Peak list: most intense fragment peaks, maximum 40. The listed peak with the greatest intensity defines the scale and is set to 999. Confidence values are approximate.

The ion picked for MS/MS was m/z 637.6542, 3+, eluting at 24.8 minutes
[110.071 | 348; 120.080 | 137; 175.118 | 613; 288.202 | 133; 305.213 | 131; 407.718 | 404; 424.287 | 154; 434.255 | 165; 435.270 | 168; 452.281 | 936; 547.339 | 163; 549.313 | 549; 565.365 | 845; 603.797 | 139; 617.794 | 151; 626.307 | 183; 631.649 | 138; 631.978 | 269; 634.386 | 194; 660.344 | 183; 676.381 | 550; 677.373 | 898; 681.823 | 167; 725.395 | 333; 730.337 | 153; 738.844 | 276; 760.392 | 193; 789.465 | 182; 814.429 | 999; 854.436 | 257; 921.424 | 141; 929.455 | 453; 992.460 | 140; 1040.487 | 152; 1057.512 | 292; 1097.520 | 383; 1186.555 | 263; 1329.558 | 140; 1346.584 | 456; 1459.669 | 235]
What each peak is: 110.07 imm H, 120.08 imm F, 175.12 y1, 288.20 y2, 305.21 intact tag, 407.72 y6²⁺, 424.29 a1, 435.27 y3, 452.28 b1, 549.31 y4, 565.37 b2, 617.79 b7²⁺, 631.65 prec-H2O³⁺, 631.98 prec-NH3³⁺, 660.34 y5-NH3, 677.37 y5, 681.82 b8²⁺, 725.40 b3, 730.34 y11²⁺, 738.84 b9²⁺, 814.43 y6, 854.44 b4, 929.46 y7, 1040.49 y8-NH3, 1057.51 y8, 1097.52 b6, 1186.56 y9, 1329.56 y10-NH3, 1346.58 y10, 1459.67 y11
Best candidate: (tmtpro)-FIC(cam)EQDHQNFLR
Confidence in the match: secure, 99%
PTMs: a TMTpro tag on the N-terminus and carbamidomethylation on C3
Error: -1.1 ppm
Share of listed intensity explained: 84%
Bond coverage: 11 of 11

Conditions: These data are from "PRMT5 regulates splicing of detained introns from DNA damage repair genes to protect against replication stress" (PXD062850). The sample originates from Homo sapiens. Conditions of this sample: material: Merkel cell carcinoma cells. The peptides result from digestion with trypsin. Instrument used: Orbitrap Eclipse. Fragmentation used: HCD.